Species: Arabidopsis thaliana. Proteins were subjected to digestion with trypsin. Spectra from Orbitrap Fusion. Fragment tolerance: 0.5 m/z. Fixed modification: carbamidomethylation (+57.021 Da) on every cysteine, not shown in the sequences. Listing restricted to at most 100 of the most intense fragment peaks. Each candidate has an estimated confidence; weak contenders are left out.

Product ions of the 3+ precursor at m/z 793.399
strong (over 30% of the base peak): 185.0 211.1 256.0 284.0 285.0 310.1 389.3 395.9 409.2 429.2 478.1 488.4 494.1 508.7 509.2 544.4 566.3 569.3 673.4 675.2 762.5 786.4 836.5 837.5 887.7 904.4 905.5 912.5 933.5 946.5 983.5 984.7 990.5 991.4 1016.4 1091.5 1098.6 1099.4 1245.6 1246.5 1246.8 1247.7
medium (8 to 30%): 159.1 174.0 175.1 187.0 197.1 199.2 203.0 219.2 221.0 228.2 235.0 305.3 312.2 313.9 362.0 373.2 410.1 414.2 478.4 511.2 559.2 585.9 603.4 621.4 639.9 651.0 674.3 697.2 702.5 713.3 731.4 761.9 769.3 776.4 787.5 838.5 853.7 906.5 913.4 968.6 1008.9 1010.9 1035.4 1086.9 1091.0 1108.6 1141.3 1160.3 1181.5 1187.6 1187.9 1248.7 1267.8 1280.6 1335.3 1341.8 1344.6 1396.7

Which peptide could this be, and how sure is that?
SPASAPFQFTVFDFYNAVLTR
Confidence: high, 99%
Next best: n/a

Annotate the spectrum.
175.1 -> y1; 185.0 -> b2; 228.2 -> a3; 389.3 -> y3; 414.2 -> b5; 488.4 -> y4; 508.7 -> b10-H2O++; 511.2 -> b6; 559.2 -> y5; 673.4 -> y6; 674.3 -> y6 13C; 769.3 -> b8-NH3; 786.4 -> b8; 836.5 -> y7; 837.5 -> y7 13C; 853.7 -> b15++; 933.5 -> b9; 983.5 -> y8; 984.7 -> y8 13C; 1098.6 -> y9; 1099.4 -> y9 13C; 1245.6 -> y10; 1246.5 -> y10 13C; 1280.6 -> b12; 1344.6 -> y11